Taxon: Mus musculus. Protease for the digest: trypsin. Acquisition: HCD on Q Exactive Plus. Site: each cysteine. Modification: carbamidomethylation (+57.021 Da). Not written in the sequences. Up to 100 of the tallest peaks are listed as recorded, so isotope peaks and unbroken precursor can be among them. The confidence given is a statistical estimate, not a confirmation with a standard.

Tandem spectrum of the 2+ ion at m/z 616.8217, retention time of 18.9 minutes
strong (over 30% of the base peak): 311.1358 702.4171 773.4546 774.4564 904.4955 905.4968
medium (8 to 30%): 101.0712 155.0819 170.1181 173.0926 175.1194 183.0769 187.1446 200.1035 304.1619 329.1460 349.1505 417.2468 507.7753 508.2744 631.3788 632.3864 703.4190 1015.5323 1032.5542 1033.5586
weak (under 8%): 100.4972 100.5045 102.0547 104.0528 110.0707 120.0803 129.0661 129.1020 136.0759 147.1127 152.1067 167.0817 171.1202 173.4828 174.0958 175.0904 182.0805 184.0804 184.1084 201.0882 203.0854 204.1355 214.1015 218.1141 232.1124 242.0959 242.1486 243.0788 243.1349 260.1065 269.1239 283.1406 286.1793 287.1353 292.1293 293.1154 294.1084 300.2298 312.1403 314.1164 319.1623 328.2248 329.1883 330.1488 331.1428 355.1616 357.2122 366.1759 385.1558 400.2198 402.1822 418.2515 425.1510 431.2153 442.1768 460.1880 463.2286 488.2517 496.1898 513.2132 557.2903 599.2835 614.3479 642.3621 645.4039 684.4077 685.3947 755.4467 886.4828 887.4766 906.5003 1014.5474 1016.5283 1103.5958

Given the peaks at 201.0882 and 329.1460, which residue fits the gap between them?
The step is 128.0578; glutamine (Q) has residue mass 128.0586 and matches it.

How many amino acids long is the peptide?
Residue count: 10.

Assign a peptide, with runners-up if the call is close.
1. EAQMAAK(+86.04)LER (fairly high, 90%)

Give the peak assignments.
773.4546: y6; 904.4955: y7; 702.4171: y5; 311.1358: b3-H2O; 905.4968: y7 M+1; 774.4564: y6 M+1; 631.3788: y4; 101.0712: imm Q; 175.1194: y1; 183.0769: b2-H2O; 417.2468: y3; 507.7753: y8-H2O++; 173.0926: a2; 703.4190: y5 M+1; 1032.5542: y8; 329.1460: b3; 200.1035: internal AQ; 304.1619: y2; 1015.5323: y8-NH3; 508.2744: y8-H2O++ M+1; 632.3864: y4 M+1; 1033.5586: y8 M+1; 442.1768: b4-H2O; 357.2122: internal AAK(+86.04); 201.0882: b2; 312.1403: b3-H2O M+1; 286.1793: internal AK(+86.04); 1016.5283: y8-NH3 M+1; 513.2132: b5-H2O; 102.0547: a1; 400.2198: y3-NH3; 232.1124: internal QM-CO; 755.4467: y6-H2O; 418.2515: y3 M+1; 887.4766: y7-NH3; 331.1428: internal AQM; 886.4828: y7-H2O; 488.2517: internal MAAK(+86.04); 614.3479: y4-NH3; 260.1065: internal QM; 287.1353: y2-NH3; 906.5003: y7 M+2; 402.1822: internal AQMA; 1103.5958: y9; 104.0528: imm M; 175.0904: internal MA-CO; 684.4077: y5-H2O; 330.1488: b3 M+1; 460.1880: b4; 203.0854: internal MA; 184.0804: b2-H2O M+1; 328.2248: internal K(+86.04)L; 1014.5474: y8-H2O; 243.1349: internal LE; 174.0958: a2 M+1; 300.2298: internal K(+86.04)L-CO; 685.3947: y5-NH3

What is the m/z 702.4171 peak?
m/z: 702.4171 | Ion: y5 | Description: the last 5 residues (AKLER), charge 1+

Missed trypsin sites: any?
No, none.

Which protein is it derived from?
Stathmin (Stmn1, P54227), residues 113 to 122.